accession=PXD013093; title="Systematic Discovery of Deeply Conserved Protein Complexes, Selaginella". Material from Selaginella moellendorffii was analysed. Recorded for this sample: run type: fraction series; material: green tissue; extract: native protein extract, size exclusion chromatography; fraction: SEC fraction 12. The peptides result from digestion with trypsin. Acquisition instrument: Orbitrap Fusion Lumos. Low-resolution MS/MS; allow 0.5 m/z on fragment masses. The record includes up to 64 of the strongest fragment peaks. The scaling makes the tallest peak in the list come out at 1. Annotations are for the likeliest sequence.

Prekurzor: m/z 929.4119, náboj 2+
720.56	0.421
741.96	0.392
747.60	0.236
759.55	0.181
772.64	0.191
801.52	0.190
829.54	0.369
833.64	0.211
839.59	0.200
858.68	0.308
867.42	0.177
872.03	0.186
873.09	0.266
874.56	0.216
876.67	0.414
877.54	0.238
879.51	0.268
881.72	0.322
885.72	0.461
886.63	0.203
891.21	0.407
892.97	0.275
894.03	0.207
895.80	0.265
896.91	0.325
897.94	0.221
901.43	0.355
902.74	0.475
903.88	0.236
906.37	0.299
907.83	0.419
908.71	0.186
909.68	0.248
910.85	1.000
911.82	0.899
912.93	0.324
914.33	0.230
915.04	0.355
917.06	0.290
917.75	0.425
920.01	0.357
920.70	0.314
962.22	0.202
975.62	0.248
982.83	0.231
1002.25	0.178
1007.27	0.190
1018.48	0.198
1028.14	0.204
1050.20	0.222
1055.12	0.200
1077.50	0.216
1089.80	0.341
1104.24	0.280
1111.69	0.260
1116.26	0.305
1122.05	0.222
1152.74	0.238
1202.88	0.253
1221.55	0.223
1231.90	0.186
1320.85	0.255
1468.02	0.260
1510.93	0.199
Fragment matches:
720.56	y6
833.64	y7
829.54	y14++
1077.50	y9-H2O
920.70	precursor-H2O++
Likeliest peptide: SLM[Oxidation]EGNDDFLSLESER
Confidence: probable
Modifications: oxidation on M3
Calculated monoisotopic mass: 1856.8098 Da
Matched intensity: 8%
Cleavages seen: 3 of 15
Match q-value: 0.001
Measured neutral mass: 1856.809 Da
Stretches of unproven order: S1-L2, M3-F9, S11-R16